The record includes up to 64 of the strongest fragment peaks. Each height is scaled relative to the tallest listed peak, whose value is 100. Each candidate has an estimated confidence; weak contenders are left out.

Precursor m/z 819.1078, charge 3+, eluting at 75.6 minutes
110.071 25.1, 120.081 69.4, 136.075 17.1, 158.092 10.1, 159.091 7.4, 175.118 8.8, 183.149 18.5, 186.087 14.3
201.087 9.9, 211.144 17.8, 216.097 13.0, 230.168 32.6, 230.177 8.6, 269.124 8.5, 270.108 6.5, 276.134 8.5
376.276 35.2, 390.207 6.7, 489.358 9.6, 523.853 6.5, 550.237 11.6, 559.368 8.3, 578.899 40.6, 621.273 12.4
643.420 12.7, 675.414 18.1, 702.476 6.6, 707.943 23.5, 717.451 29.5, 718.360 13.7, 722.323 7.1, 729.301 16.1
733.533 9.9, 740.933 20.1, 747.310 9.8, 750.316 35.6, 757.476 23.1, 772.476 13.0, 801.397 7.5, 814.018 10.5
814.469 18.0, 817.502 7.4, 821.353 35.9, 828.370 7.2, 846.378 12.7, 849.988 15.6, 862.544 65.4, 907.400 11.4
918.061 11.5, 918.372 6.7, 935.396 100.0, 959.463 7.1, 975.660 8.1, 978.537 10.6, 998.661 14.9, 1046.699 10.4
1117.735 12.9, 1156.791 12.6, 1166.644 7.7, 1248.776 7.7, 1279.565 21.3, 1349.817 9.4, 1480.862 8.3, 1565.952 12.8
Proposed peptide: NATNVEQAFMTMAAEIK[TMT6plex]K[TMT6plex]
Confidence: almost certain, 99%
Mods: a TMT 6/10/11-plex tag on K17 and a TMT 6/10/11-plex tag on K18 | Calculated mass: 2454.3016 Da | Precursor mass error: -0.0 ppm | Matched intensity: 31% | Protein's organism: Mus musculus | Neutral mass: 2454.302 Da | Residues the ladder does not order: N1-A2, T3-V5, E6-Q7, E15-I16
Fragment annotation: y(1) (376.276), y(2) (733.533), y(4) (975.660), y(5) (1046.699), y(5)++ (523.853), y(6) (1117.735), y(6)++ (559.368), y(7) (1248.776), y(8) (1349.817), y(8)++ (675.414), y(9) (1480.862), y(9)++ (740.933), y(10)++ (814.469), y(11)++ (849.988), y(13)++ (978.537), b(2) (186.087), b(3)-H2O (269.124), b(3)-NH3 (270.108), a(2) (158.092), imm(F) (120.081), tag ion (230.168)

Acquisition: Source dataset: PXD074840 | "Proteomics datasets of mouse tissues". Origin (species): Mus musculus. Sample details: strain: C57BL/6N; sex: male and female mixed in TMT set. Peptides were produced with trypsin as the protease. Instrument: Orbitrap Exploris 240; fragmentation: HCD.